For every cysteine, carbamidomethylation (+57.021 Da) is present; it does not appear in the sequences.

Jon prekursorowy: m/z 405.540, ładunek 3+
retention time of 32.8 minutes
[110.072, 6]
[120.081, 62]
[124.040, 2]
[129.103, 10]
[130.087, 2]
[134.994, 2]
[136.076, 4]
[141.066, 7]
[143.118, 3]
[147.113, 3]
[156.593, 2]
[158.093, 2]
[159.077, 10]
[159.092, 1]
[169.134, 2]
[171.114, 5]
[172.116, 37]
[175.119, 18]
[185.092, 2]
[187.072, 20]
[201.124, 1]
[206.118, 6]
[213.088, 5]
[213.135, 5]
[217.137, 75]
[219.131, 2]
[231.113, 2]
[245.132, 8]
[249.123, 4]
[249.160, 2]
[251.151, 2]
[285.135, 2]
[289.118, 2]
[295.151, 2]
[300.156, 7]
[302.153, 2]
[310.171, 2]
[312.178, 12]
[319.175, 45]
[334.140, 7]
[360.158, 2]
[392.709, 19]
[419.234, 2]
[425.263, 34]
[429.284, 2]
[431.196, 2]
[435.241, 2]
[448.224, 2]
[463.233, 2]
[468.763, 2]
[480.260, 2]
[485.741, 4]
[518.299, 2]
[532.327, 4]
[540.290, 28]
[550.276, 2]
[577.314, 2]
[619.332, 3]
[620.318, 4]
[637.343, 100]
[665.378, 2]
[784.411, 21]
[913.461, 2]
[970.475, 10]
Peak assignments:
| m/z | ion |
|---|---|
| 637.343 | y5 |
| 217.137 | a2 |
| 120.081 | imm F |
| 319.175 | y5++ |
| 425.263 | y3 |
| 540.290 | y4 |
| 784.411 | y6 |
| 187.072 | internal GE |
| 392.709 | y6++ |
| 175.119 | y1 |
| 312.178 | y2 |
| 970.475 | y8 |
| 159.077 | internal GE-CO |
| 245.132 | b2 |
| 300.156 | internal IGE |
| 334.140 | internal GEF |
| 110.072 | imm H |
| 213.088 | internal PD |
| 171.114 | internal IG |
| 213.135 | y3++ |
| 485.741 | y8++ |
| 620.318 | y5-NH3 |
| 143.118 | internal IG-CO |
| 619.332 | y5-H2O |
| 360.158 | internal FPD |
| 251.151 | internal LH |
| 913.461 | y7 |
| 310.171 | y5-H2O++ |
| 448.224 | y7-H2O++ |
| 302.153 | b3 |
| 156.593 | y2++ |
| 158.093 | y1-NH3 |
| 463.233 | internal PDLH |
| 185.092 | internal PD-CO |
| 295.151 | y2-NH3 |
| 431.196 | b4 |
Best match: MIGEFPDLHR
Conf.: 99%
Alternative assignments: none close
Mods: none
Chemical formula: C54H83N15O15S
Share of listed intensity explained: 82%
Protein's organism: Homo sapiens
Measured neutral mass: 1213.598 Da

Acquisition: The origin of the sample is Homo sapiens. Fragmentation by HCD.